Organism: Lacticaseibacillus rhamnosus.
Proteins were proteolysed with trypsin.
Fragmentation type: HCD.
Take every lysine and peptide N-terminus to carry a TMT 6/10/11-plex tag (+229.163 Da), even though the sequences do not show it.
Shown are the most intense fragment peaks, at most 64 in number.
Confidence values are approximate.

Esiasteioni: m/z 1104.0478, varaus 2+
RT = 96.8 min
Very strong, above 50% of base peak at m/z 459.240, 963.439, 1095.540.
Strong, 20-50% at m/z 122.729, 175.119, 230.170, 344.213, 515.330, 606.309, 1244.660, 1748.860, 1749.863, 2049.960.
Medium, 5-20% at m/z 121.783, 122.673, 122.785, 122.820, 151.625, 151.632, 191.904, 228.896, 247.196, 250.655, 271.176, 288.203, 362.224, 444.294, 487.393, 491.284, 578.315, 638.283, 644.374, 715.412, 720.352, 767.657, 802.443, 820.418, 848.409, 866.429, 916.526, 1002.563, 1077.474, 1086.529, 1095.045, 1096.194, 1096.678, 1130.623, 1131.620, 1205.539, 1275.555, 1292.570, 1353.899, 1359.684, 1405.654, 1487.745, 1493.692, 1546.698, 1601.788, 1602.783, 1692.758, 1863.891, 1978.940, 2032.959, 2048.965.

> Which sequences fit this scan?
NDFNQDNQSLSAEAGVLR
ID confidence: 0.99

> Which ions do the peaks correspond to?
1095.540 prec-NH3(2+) | 459.240 b2 | 963.439 b6 | 1244.660 y12 | 175.119 y1 | 515.330 y5 | 1749.863 y16 13C | 230.170 intact tag | 344.213 b1 | 1748.860 y16 | 606.309 b3 | 720.352 b4 | 1002.563 y10 | 802.443 y8 | 1095.045 prec-H2O(2+) | 848.409 b5 | 1205.539 b8 | 1602.783 y15 13C | 1359.684 y13 | 715.412 y7 | 1292.570 b9 | 1692.758 b13 | 644.374 y6 | 1601.788 y15 | 1487.745 y14 | 1077.474 b7 | 1863.891 y17 | 1405.654 b10 | 1275.555 b9-NH3 | 288.203 y2 | 1131.620 y11 13C | 1130.623 y11 | 271.176 y2-NH3 | 444.294 y4 | 820.418 a5 | 1546.698 b12-NH3 | 578.315 a3

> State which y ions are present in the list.
y1, y2, y4, y5, y6, y7, y8, y10, y11, y12, y13, y14, y15, y16 and y17.

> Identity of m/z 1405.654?
m/z 1405.654 is labelled b10, which refers to the first 10 residues (NDFNQDNQSL), charge 1+.